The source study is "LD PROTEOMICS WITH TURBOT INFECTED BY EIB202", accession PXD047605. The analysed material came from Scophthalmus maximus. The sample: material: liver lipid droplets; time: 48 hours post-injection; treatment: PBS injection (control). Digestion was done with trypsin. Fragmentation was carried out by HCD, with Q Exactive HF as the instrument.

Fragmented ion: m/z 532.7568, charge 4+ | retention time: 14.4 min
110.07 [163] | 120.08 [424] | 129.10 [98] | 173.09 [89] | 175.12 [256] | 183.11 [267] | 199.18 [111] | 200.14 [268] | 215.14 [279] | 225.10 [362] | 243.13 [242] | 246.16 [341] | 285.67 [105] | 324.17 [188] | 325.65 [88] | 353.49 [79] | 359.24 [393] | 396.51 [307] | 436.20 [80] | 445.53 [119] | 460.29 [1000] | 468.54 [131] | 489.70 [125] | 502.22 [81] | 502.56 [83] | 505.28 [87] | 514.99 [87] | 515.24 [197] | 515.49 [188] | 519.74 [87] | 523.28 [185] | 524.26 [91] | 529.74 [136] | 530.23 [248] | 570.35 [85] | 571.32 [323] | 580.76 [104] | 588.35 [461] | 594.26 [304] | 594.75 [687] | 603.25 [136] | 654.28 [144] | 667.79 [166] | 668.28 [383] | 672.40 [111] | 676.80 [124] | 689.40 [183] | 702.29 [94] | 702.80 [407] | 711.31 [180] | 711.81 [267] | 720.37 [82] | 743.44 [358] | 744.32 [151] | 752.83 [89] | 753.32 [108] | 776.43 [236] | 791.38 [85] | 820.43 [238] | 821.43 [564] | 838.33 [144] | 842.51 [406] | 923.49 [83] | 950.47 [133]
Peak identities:
y1+ +R	175.12
y2+ +A	246.16
y3+ +L	359.24
y4+ +T	460.29
y5+ +Q	588.35
y6+ +T	689.40
y7+ +S	776.43
y8+ +F	923.49
b12++	676.80
y5-NH3+	571.32
y5-H2O++	285.67
b6-H2O++	325.65
b10-H2O++	529.74
b10-NH3++	530.23
b11-H2O++	594.26
b11-NH3++	594.75
b12-H2O++	667.79
b12-NH3++	668.28
b13-H2O++	711.31
b13-NH3++	711.81
a2+	200.14
int(TL)	215.14
int(SH)	225.10
Imm-H	110.07
Imm-F	120.08
Candidates:
* QVSSHEVGHDEFSTQTLAR (good)
Calculated monoisotopic mass: 2126.9981 Da | Precursor error: -0.0 ppm | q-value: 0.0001